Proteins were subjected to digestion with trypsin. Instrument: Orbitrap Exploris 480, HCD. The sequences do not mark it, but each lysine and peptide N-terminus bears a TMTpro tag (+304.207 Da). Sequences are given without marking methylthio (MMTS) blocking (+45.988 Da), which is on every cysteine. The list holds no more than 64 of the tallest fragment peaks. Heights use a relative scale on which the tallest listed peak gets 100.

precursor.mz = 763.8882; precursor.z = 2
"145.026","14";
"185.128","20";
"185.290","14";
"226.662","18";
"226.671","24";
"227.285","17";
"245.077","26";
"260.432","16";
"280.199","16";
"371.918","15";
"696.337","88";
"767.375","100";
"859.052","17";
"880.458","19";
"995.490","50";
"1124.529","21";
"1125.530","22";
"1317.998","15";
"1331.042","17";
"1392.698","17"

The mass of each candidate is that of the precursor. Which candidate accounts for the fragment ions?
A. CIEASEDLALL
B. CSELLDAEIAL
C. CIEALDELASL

C (CIEALDELASL). The b and y ions that match come to 2 for A, 0 for B and 5 for C.

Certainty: 0.99
Peak annotations:
696.337 b3
767.375 b4
880.458 b5
995.490 b6
1124.529 b7
185.128 int. AL
245.077 int. DE
1125.530 b7 M+1